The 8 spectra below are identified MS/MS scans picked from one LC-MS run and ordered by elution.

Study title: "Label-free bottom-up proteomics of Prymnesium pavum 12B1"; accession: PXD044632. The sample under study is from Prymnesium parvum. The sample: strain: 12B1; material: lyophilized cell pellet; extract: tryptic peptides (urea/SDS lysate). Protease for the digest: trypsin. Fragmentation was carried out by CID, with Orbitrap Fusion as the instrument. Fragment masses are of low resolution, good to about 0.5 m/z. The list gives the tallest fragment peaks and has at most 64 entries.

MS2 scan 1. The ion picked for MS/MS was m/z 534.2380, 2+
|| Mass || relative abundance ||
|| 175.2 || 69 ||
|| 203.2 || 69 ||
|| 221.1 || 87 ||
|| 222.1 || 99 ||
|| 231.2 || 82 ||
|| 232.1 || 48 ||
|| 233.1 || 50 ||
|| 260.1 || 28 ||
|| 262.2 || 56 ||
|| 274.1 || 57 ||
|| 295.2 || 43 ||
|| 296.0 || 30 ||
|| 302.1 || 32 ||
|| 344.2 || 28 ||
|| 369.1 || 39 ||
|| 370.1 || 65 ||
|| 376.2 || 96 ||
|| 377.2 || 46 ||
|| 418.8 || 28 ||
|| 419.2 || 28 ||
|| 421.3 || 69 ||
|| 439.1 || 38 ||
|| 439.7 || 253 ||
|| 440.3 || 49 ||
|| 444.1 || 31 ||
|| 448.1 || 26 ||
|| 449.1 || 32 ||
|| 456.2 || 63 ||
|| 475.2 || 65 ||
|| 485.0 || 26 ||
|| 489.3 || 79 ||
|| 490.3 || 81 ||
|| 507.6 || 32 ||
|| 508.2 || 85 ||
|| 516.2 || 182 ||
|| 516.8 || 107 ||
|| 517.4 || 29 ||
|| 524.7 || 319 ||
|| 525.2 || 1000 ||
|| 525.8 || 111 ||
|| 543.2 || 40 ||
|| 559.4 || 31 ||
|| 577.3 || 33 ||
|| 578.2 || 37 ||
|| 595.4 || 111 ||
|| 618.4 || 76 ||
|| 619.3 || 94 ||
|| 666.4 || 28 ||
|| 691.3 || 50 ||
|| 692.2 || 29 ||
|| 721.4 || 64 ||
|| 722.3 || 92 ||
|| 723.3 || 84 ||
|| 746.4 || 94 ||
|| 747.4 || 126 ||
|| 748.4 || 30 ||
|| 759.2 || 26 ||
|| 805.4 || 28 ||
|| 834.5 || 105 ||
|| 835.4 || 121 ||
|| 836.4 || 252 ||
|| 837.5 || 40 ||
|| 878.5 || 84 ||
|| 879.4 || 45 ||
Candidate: QGDGDSSFVR
Probability correct: 99%
Calculated monoisotopic mass: 1066.4680 Da | Precursor mass error: -6.1 ppm | Protein match: Protein transport protein SEC24 (AB1Y20_007747, A0AB34ISS6) | Protein's organism: Prymnesium parvum | Neutral mass: 1066.461 Da
Matched peaks: 175.2 y1, 274.1 y2, 421.3 y3, 456.2 b5-NH3, 490.3 y4-H2O, 508.2 y4, 525.2 precursor-H2O^2, 543.2 b6-NH3, 577.3 y5-H2O, 595.4 y5, 619.3 a7

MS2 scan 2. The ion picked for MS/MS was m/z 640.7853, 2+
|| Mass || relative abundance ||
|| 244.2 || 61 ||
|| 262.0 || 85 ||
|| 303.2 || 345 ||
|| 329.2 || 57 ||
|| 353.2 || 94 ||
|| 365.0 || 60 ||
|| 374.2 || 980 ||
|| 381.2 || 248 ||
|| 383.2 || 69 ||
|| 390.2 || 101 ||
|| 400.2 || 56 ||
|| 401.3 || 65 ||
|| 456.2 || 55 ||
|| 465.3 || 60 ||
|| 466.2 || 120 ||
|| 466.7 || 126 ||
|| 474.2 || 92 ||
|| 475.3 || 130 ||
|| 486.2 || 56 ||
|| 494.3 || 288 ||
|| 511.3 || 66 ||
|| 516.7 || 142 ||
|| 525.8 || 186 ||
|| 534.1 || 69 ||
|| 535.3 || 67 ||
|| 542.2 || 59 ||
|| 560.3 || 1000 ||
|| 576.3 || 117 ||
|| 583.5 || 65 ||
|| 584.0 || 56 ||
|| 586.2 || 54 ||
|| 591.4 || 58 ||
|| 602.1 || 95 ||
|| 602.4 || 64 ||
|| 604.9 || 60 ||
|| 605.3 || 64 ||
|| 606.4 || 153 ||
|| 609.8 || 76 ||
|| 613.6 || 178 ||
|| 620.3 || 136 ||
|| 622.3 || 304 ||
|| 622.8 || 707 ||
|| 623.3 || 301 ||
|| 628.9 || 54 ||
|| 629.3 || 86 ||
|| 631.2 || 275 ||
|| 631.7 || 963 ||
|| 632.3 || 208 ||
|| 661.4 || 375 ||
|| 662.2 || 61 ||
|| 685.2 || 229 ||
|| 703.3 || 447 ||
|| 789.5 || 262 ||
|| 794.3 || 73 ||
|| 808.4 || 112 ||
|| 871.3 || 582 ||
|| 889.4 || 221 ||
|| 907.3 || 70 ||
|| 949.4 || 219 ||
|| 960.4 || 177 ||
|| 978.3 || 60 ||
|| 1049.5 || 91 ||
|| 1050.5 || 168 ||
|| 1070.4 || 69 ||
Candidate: ETTC[Carbamidomethyl]QTWAQR
Probability correct: 99%
Calculated monoisotopic mass: 1279.5615 Da | Precursor mass error: -4.3 ppm | Protein match: ShKT domain-containing protein (AB1Y20_004588, A0AB34IXB7) | Protein's organism: Prymnesium parvum | Neutral mass: 1279.556 Da
Matched peaks: 303.2 y2, 374.2 y3, 474.2 b4-H2O, 475.3 y7^2, 516.7 y8-H2O^2, 525.8 y8^2, 542.2 y4-H2O, 560.3 y4, 576.3 y9^2, 620.3 b5, 631.7 precursor-H2O^2, 661.4 y5, 703.3 b6-H2O, 789.5 y6, 889.4 b7-H2O, 907.3 b7, 949.4 y7, 960.4 b8-H2O, 978.3 b8, 1050.5 y8

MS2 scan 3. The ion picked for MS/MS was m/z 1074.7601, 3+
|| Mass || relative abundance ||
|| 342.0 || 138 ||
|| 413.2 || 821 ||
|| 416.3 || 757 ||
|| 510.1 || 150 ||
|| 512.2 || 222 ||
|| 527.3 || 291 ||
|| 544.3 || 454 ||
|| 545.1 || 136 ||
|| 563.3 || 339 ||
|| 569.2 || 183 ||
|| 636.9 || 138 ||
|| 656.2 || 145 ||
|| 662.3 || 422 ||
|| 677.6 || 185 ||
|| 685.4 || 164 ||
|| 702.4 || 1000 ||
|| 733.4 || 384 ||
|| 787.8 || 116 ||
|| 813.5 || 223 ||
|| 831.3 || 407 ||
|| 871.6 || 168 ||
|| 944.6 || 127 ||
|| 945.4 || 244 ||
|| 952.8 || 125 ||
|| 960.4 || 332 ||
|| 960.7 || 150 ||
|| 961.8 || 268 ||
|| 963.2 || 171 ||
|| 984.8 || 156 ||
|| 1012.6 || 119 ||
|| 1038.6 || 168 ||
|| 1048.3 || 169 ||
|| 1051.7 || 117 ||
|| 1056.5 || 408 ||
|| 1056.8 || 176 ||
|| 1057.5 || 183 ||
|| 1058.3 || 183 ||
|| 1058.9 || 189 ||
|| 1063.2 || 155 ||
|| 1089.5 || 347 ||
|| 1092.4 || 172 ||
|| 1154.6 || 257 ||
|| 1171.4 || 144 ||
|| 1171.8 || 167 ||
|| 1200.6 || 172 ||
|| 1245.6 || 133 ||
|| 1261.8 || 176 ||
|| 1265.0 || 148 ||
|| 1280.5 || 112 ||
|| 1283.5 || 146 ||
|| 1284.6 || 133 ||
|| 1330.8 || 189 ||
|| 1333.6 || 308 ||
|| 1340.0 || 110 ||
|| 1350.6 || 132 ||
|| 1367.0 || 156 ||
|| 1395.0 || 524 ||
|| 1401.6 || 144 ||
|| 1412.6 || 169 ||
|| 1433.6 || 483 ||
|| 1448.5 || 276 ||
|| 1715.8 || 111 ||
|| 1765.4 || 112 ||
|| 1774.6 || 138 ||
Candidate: QVEAVEKEEEEEDDDDDEEEEGTQGPSR
Probability correct: 90%
Calculated monoisotopic mass: 3221.2764 Da | Precursor mass error: -5.6 ppm | Protein match: Eukaryotic translation initiation factor 5B (AB1Y20_020931, A0AB34JIY8) | Protein's organism: Prymnesium parvum | Neutral mass: 3221.258 Da
Matched peaks: 416.3 y4, 527.3 b5 or y5-NH3, 544.3 y5, 656.2 b6, 685.4 y7-NH3, 702.4 y7, 831.3 y8, 945.4 b16^2, 960.4 y9, 961.8 y17^2, 1089.5 y10, 1154.6 b10-NH3, 1280.5 b22-H2O^2, 1333.6 y12, 1395.0 b24-H2O^2, 1412.6 b12-NH3, 1433.6 y25^2, 1448.5 y13, 1774.6 b15

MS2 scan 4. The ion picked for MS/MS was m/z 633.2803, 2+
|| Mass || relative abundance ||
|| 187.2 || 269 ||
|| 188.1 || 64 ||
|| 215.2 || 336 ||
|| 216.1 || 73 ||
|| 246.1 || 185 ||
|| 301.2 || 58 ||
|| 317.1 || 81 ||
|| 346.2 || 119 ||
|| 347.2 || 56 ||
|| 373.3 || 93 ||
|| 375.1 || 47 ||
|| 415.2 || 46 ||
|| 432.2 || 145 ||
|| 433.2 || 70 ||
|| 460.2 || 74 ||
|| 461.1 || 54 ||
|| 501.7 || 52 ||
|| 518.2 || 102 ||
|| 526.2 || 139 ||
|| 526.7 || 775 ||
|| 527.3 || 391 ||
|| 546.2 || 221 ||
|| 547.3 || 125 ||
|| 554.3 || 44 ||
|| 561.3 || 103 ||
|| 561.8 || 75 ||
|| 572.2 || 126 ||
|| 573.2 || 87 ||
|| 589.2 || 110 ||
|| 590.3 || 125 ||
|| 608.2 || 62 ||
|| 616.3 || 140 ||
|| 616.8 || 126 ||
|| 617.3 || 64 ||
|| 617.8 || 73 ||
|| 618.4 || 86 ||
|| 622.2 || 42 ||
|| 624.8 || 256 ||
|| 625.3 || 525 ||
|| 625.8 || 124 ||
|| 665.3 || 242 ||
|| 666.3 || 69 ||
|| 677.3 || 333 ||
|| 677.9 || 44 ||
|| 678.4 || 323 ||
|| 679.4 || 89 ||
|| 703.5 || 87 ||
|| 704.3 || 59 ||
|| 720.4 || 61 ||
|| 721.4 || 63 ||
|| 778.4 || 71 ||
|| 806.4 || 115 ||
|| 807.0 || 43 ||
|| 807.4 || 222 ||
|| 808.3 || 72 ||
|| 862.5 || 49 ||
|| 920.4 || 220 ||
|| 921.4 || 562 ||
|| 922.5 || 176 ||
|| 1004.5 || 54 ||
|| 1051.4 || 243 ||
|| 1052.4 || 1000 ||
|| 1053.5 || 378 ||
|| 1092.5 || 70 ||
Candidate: TIMNEMNDAAR
Probability correct: 99%
Calculated monoisotopic mass: 1264.5540 Da | Precursor mass error: -6.3 ppm | Protein match: Uncharacterized protein (AB1Y20_003966, A0AB34J8I8) | Protein's organism: Prymnesium parvum | Neutral mass: 1264.546 Da
Matched peaks: 187.2 a2, 215.2 b2, 246.1 y2, 317.1 y3, 346.2 b3, 415.2 y4-NH3, 432.2 y4, 460.2 b4, 526.7 y9^2, 546.2 y5, 572.2 b5-NH3, 589.2 b5, 677.3 y6, 720.4 b6, 806.4 y7, 920.4 y8, 1051.4 y9

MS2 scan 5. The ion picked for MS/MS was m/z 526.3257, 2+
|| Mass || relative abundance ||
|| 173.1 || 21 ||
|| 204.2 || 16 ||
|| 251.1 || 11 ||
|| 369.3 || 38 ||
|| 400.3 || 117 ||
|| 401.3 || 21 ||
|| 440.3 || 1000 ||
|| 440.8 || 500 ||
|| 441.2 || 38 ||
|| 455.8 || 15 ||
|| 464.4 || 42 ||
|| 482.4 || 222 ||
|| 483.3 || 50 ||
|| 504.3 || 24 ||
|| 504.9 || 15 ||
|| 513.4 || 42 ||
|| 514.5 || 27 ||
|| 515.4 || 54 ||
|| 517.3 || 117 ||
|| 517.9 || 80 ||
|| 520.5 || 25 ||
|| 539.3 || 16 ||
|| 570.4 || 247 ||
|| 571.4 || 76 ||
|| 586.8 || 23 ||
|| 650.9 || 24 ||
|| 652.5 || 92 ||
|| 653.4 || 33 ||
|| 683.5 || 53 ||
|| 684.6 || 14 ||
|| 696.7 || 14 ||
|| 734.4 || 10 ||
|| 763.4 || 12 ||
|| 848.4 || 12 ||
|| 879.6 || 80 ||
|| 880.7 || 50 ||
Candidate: ATPVLGLPVGK
Probability correct: 99%
Calculated monoisotopic mass: 1050.6437 Da | Precursor mass error: -6.5 ppm | Protein match: NADH-cytochrome b5 reductase (AB1Y20_023519, A0AB34JGY7) | Protein's organism: Prymnesium parvum | Neutral mass: 1050.637 Da
Matched peaks: 173.1 b2, 204.2 y2, 369.3 b4, 400.3 y4, 401.3 y4 13C, 440.3 y9^2, 464.4 b5-H2O, 482.4 b5, 483.3 b5 13C, 513.4 y5, 517.3 precursor-H2O^2, 570.4 y6, 571.4 y6 13C, 652.5 b7, 653.4 b7 13C, 683.5 y7, 684.6 y7 13C, 879.6 y9, 880.7 y9 13C

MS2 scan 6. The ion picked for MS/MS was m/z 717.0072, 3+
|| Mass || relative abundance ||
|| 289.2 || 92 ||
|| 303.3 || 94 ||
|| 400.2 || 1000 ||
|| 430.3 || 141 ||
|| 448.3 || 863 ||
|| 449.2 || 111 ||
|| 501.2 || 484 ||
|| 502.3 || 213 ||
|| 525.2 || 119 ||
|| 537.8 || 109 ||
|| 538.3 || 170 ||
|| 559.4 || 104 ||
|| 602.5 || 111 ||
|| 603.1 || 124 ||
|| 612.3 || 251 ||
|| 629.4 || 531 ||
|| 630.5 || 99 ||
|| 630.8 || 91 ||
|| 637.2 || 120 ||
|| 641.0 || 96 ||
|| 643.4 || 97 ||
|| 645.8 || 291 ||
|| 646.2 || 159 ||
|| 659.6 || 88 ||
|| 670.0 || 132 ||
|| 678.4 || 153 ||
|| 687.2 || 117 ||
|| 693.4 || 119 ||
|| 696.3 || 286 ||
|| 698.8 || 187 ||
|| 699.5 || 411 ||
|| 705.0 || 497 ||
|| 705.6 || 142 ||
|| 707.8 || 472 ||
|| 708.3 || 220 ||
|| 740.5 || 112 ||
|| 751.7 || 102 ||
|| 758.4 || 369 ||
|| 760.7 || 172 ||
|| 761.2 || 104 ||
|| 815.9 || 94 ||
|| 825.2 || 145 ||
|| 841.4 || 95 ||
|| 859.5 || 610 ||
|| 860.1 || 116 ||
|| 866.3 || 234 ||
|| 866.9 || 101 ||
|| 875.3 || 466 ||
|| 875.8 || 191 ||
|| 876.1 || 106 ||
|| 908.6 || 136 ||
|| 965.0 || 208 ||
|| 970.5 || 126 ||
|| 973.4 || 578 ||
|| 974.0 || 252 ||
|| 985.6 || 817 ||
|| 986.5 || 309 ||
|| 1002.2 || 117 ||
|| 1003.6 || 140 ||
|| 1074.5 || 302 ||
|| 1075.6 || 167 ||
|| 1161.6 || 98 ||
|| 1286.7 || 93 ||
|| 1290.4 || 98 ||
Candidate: AGQLSDHFFASETEQTPVGK
Probability correct: 99%
Calculated monoisotopic mass: 2148.0124 Da | Precursor mass error: -5.9 ppm | Protein match: Protein kinase domain-containing protein (AB1Y20_005560, A0AB34J4I5) | Protein's organism: Prymnesium parvum | Neutral mass: 2148.000 Da
Matched peaks: 303.3 y3, 400.2 y4, 430.3 y8^2, 501.2 y5, 537.8 b10^2, 612.3 y6-NH3, 629.4 y6, 630.5 y6 13C, 645.8 b12^2, 696.3 b13^2, 758.4 y7, 760.7 b14^2, 815.9 b15-H2O^2, 825.2 b15^2, 841.4 y8-H2O, 859.5 y8, 875.3 b16^2, 970.5 y9-H2O, 973.4 b18^2, 985.6 b9-H2O, 986.5 b9-H2O 13C, 1002.2 b19^2 or y18-H2O^2, 1003.6 b9, 1074.5 b10, 1161.6 b11

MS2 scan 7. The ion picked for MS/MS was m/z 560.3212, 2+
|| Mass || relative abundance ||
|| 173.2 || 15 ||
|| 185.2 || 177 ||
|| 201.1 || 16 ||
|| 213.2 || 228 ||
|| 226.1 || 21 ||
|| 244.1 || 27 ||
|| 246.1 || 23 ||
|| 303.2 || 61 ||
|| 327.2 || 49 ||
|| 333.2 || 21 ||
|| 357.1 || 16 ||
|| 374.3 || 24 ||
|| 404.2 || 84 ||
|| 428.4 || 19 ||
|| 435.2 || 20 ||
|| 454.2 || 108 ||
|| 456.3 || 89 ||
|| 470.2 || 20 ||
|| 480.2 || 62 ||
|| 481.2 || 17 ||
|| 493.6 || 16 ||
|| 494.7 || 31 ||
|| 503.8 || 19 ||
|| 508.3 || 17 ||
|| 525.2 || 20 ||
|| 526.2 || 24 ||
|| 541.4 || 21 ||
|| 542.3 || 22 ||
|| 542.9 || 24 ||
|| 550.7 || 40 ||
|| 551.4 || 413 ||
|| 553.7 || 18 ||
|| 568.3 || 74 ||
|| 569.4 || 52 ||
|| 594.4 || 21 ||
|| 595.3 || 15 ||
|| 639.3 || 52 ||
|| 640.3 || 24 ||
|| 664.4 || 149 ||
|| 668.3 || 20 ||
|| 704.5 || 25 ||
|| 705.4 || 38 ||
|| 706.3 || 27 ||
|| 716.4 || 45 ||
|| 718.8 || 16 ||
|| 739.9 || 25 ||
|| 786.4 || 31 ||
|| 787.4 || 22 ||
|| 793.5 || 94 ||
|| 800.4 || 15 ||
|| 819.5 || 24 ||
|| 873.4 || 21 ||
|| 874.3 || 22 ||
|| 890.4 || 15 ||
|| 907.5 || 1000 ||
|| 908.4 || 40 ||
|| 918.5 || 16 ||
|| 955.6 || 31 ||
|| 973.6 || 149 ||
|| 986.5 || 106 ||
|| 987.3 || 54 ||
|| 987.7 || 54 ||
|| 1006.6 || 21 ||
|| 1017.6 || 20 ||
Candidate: LVNELFTGVK
Probability correct: 99%
Calculated monoisotopic mass: 1118.6336 Da | Precursor mass error: -5.1 ppm | Neutral mass: 1118.628 Da
Matched peaks: 185.2 a2, 213.2 b2, 246.1 y2, 303.2 y3, 327.2 b3, 404.2 y4, 454.2 y8^2, 456.3 b4, 541.4 a5, 569.4 b5, 664.4 y6, 716.4 b6, 793.5 y7, 907.5 y8, 908.4 y8 13C, 955.6 b9-H2O, 973.6 b9, 1006.6 y9

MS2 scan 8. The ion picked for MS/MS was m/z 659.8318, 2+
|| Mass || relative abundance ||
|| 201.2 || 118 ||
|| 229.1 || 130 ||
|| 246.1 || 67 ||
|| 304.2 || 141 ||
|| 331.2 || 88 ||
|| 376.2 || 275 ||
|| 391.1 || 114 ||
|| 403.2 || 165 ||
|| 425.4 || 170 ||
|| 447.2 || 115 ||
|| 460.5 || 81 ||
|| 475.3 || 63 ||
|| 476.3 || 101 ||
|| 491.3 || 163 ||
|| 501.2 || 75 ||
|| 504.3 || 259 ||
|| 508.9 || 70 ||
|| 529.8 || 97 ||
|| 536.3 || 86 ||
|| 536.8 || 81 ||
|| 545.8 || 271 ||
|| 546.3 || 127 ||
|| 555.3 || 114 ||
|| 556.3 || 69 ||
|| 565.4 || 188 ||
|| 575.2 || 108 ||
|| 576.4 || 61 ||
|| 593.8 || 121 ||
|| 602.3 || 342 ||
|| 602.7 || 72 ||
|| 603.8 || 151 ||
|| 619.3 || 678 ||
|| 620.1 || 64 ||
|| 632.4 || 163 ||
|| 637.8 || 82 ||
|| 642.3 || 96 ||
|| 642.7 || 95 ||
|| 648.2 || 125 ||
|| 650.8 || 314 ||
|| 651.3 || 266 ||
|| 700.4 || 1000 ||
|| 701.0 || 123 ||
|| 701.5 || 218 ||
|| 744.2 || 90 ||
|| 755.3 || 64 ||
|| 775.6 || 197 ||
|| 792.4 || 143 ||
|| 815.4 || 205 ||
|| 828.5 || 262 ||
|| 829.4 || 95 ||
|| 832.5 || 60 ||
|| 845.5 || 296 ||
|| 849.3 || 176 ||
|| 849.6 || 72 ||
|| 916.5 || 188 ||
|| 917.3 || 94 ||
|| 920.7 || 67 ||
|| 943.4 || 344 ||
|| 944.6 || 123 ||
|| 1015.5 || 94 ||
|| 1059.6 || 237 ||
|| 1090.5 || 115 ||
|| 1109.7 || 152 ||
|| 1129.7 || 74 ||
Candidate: DLFDQPVTVER
Probability correct: 99%
Calculated monoisotopic mass: 1317.6565 Da | Precursor mass error: -5.6 ppm | Protein match: EGF-like domain-containing protein (AB1Y20_000135, A0AB34K4H1) | Protein's organism: Prymnesium parvum | Neutral mass: 1317.649 Da
Matched peaks: 201.2 a2, 229.1 b2, 304.2 y2, 376.2 b3, 403.2 y3, 491.3 b4, 504.3 y4, 545.8 y9^2, 602.3 y10^2 or b5-NH3, 619.3 b5, 650.8 precursor-H2O^2, 700.4 y6, 815.4 b7, 828.5 y7, 829.4 y7 13C, 916.5 b8, 917.3 b8 13C, 943.4 y8, 944.6 y8 13C, 1015.5 b9, 1090.5 y9